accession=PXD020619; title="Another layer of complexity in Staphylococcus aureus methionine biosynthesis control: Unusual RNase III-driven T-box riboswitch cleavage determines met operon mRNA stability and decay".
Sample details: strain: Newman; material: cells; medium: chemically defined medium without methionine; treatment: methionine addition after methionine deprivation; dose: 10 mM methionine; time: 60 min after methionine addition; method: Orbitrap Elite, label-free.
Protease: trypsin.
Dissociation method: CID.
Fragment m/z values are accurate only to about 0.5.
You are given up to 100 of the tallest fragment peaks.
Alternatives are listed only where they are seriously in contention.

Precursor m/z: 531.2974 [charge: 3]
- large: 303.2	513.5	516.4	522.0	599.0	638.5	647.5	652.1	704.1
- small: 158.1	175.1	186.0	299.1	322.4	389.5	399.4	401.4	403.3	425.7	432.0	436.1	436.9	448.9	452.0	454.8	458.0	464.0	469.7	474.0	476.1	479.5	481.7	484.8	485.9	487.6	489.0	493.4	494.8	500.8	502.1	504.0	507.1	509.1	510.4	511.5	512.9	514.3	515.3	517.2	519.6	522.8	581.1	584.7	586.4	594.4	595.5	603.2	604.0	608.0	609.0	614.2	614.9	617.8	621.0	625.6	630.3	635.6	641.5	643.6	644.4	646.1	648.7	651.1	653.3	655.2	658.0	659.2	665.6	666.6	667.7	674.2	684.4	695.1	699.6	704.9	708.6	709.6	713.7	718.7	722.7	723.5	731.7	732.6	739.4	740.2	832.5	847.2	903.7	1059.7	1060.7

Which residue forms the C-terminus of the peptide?
Residue: lysine (K).

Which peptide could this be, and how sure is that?
  [Carbamidomethyl]-GALPHGVASDKIIEK 0.85
  anything else 0.15

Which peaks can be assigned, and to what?
158.1	a2
186.0	b2
299.1	b3
469.7	y13 3+
599.0	y11 2+
638.5	y12-H2O 2+
647.5	y12 2+
704.1	y13 2+
723.5	b14 2+
739.4	y14 2+

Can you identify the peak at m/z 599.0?
Ion: y11 2+. m/z: 599.0. Corresponds to the last 11 residues (HGVASDKIIEK), charge 2+.

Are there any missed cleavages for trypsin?
1, after K11.